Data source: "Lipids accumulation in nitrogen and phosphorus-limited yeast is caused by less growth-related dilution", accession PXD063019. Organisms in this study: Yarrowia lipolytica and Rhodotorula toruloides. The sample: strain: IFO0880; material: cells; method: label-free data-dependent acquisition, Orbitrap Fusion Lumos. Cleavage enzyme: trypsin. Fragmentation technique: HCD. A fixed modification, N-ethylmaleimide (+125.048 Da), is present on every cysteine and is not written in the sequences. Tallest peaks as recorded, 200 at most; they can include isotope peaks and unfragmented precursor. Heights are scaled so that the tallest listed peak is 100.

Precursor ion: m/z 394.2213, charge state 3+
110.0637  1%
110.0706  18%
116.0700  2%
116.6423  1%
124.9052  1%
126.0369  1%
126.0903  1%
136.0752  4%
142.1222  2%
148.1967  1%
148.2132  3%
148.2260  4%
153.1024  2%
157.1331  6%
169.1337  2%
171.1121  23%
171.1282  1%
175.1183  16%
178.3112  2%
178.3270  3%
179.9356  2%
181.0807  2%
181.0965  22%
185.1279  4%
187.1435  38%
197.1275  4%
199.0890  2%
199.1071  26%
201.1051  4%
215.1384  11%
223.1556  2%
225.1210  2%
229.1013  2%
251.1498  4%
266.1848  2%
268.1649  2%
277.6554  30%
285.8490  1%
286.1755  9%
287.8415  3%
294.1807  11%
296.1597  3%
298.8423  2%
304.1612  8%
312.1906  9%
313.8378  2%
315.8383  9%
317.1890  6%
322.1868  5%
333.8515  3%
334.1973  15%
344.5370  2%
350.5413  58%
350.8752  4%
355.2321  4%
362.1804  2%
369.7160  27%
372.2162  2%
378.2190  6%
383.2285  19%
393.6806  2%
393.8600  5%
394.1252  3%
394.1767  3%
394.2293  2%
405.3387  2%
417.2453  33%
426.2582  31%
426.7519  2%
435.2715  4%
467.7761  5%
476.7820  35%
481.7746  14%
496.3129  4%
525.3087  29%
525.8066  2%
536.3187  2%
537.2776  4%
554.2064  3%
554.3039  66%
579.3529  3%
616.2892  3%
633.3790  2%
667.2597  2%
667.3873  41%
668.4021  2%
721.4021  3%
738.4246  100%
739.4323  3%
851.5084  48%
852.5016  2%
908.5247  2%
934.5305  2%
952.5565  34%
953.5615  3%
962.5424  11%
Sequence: MPTIAIHLER (99%)
Modified residues: none; Calculated monoisotopic mass: 1179.6434 Da; Cleavages seen: 9 of 9; Order not shown by the fragments: none
Peak identities: [(175.1183, "y1"), (304.1612, "y2"), (417.2453, "y3"), (554.3039, "y4"), (277.6554, "y4^2"), (667.3873, "y5"), (334.1973, "y5^2"), (738.4246, "y6"), (369.7160, "y6^2"), (851.5084, "y7"), (426.2582, "y7^2"), (952.5565, "y8"), (476.7820, "y8^2"), (525.3087, "y9^2"), (350.5413, "y9^3"), (229.1013, "b2"), (537.2776, "y4-NH3"), (721.4021, "y6-NH3"), (467.7761, "y8-H2O^2"), (201.1051, "a2"), (157.1331, "IA-CO internal"), (171.1121, "PT-CO internal"), (181.0965, "PT-H2O internal"), (185.1279, "IA internal"), (187.1435, "TI-CO internal"), (197.1275, "TI-H2O internal"), (199.1071, "PT internal"), (215.1384, "TI internal"), (223.1556, "IH-CO internal"), (251.1498, "IH internal"), (268.1649, "TIA-H2O internal"), (286.1755, "TIA internal"), (294.1807, "PTI-H2O internal"), (312.1906, "PTI internal"), (322.1868, "AIH internal"), (383.2285, "PTIA internal"), (435.2715, "IAIH internal"), (496.3129, "PTIAI internal"), (110.0706, "H immonium"), (350.8752, "y9^3 M+1"), (525.8066, "y9^2 M+1"), (739.4323, "y6 M+1"), (953.5615, "y8 M+1")]